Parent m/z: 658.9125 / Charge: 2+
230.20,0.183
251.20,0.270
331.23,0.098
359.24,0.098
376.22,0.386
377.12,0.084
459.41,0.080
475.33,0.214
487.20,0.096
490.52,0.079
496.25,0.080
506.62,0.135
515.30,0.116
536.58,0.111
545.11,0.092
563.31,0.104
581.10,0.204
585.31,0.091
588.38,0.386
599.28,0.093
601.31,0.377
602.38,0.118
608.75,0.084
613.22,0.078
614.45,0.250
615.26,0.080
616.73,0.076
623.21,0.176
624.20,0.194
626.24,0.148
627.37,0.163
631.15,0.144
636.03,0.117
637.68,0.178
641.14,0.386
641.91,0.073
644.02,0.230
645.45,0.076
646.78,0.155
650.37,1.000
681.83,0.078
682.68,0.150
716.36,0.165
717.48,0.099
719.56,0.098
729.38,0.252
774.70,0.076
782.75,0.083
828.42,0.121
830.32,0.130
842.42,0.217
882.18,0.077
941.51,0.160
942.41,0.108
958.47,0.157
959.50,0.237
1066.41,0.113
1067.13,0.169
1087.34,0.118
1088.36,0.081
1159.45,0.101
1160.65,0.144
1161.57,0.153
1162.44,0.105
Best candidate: [+229.1629]-ELEQIVK[+229.1629], very likely
Mods: a TMT 6/10/11-plex tag on the N-terminus and a TMT 6/10/11-plex tag on K7; Monoisotopic mass: 1315.8117 Da; Error: -0.9 ppm; Share of listed intensity explained: 30%; Taxon: Homo sapiens; Neutral mass: 1315.810 Da
Fragment matches: a(1) = 331.23, b(1) or y(1)-NH3 = 359.24, y(1) = 376.22, y(1) isotope = 377.12, y(2) = 475.33, y(3) = 588.38, b(3) = 601.31, b(3) isotope = 602.38, y(4) = 716.36, y(4) isotope = 717.48, b(4) = 729.38, y(5)-NH3 = 828.42, b(5) = 842.42, b(6) = 941.51, b(6) isotope = 942.41, y(6) = 958.47

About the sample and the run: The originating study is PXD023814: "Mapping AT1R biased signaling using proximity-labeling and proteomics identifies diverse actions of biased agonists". Sample organism: Homo sapiens. The sample: material: cells (streptavidin-enriched proximity-labeled proteins); genotype: doxycycline-inducible AT1R-APEX overexpression; extract: biotin-streptavidin enrichment; method: TMT multiplexed labeling, Orbitrap. Protease for the digest: trypsin. Ions fragmented via CID. Fragments were measured at unit resolution, so match them within 0.5 m/z.